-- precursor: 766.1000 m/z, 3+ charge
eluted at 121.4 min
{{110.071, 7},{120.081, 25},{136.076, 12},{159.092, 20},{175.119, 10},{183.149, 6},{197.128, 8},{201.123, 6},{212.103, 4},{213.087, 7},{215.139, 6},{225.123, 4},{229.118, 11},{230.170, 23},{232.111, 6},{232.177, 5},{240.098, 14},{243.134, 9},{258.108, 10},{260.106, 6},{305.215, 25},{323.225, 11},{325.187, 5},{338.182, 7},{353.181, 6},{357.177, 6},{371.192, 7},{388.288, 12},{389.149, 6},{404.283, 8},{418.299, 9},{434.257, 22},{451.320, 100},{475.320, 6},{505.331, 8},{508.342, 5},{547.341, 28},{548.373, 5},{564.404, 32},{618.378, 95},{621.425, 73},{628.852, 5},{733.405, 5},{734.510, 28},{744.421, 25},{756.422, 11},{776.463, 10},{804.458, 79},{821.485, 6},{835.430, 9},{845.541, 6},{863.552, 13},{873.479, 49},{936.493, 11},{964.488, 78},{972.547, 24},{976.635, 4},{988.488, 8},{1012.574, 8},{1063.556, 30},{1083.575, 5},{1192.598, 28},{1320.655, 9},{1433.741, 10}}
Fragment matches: y1 at 451.320, b3 at 618.378, b4 at 804.458, b5 at 964.488, y3 at 621.425, y2 at 564.404, b6 at 1063.556, y4 at 734.510, b7 at 1192.598, b2 at 547.341, intact tag at 305.215, b1 at 434.257, immonium W at 159.092, internal EQ-H2O at 240.098, y5 at 863.552, internal VE at 229.118, a5 at 936.493, a4 at 776.463, b9 at 1433.741, internal EQ at 258.108, b8 at 1320.655, internal LE at 243.134, internal EQL at 371.192, internal C[Carbamidomethyl]VE at 389.149, internal VE-CO at 201.123, y5-H2O at 845.541, internal EQL-H2O at 353.181, internal C[Carbamidomethyl]V-CO at 232.111, internal LE-CO at 215.139, internal VEQ at 357.177, internal C[Carbamidomethyl]V at 260.106, y6 at 976.635, internal LE-H2O at 225.123
ID: [TMTpro]-ELAWC[Carbamidomethyl]VEQLELGLK[TMTpro] - almost certain, 99%
PTMs: a TMTpro tag on the N-terminus, carbamidomethylation on C5 and a TMTpro tag on K14
Monoisotopic mass: 2295.2794 Da
Bond coverage: 13 of 13
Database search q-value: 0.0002
Neutral mass: 2295.278 Da

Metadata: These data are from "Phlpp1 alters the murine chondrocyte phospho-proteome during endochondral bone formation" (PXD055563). Biological source: Mus musculus. Sample conditions: material: chondrocytes; extract: total protein (unenriched); fraction: 07. The proteins had been digested by trypsin. The experiment used Orbitrap Fusion Lumos as its mass spectrometer.